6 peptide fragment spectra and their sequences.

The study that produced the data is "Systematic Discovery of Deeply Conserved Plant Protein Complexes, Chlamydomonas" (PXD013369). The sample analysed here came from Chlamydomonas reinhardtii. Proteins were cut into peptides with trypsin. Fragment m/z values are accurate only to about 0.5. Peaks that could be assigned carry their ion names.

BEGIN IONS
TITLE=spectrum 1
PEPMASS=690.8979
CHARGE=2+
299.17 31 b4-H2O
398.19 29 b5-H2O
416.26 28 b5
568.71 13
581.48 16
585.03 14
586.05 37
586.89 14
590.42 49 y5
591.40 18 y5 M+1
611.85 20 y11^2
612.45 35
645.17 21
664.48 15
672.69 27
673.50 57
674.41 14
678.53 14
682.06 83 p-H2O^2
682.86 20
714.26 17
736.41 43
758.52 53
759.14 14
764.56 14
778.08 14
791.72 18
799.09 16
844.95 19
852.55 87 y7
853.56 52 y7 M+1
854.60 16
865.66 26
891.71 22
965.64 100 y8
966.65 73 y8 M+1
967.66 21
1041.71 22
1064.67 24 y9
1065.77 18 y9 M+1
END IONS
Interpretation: SASAVIYVPFAKK (99%)

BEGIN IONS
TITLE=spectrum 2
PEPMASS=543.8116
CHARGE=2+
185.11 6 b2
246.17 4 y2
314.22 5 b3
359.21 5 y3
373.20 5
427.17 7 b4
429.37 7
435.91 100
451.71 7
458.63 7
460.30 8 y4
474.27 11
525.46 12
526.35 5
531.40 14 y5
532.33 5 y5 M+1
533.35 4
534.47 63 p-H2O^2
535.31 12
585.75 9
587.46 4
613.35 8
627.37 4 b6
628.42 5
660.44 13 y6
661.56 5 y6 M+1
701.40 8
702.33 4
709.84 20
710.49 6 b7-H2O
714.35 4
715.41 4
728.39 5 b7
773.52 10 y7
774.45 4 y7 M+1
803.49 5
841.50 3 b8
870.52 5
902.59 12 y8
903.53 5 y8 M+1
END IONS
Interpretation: IAELEATLAR (99%)

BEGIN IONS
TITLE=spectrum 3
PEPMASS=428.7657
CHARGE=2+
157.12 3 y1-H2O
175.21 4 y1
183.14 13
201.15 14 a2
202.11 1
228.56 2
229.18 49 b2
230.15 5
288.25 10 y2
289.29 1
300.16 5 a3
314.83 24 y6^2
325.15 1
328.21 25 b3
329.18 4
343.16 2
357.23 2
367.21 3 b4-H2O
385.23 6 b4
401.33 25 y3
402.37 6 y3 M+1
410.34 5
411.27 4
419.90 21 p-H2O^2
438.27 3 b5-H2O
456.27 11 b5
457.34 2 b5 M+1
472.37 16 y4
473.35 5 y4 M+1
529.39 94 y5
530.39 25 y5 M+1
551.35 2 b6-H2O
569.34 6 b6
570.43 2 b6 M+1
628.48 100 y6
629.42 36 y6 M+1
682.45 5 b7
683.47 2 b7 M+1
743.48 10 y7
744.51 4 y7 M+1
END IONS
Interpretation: LDVGALLR (99%)

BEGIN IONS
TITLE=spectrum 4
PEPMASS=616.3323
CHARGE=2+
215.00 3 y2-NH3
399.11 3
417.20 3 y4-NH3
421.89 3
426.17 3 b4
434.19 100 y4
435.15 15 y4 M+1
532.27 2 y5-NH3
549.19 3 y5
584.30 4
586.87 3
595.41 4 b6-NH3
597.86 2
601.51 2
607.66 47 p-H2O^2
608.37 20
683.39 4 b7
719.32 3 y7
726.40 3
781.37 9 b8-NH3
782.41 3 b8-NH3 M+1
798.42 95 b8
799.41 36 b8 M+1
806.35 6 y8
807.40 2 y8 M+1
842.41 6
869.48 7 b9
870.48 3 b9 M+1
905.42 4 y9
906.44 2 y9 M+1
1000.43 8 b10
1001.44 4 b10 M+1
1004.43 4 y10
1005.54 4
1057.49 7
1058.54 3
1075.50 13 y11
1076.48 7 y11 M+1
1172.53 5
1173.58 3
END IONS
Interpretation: RAVVSVADAMGR (99%)

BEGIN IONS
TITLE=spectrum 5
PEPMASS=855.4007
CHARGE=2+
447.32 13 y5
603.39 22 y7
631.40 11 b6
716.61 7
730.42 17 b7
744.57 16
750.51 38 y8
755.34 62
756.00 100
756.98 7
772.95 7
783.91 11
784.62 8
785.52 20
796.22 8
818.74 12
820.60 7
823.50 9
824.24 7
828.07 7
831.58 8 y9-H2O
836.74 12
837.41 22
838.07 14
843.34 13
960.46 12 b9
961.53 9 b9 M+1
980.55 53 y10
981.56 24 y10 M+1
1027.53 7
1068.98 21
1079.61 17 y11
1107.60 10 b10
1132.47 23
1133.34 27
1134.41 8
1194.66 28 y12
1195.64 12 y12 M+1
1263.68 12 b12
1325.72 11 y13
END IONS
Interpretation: VGDLMDVMVM(ox)GVADGGK (90%)

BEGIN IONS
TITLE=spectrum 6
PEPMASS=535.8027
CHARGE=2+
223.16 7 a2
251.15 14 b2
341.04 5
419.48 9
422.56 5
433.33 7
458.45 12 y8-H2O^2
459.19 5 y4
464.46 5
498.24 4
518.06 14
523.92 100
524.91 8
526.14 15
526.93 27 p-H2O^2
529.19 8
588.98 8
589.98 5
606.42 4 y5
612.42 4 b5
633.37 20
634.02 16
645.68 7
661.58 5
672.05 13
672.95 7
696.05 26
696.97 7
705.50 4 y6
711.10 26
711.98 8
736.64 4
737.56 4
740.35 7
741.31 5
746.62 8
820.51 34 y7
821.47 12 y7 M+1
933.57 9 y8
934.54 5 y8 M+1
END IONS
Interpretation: HLDVFLQAK (99%)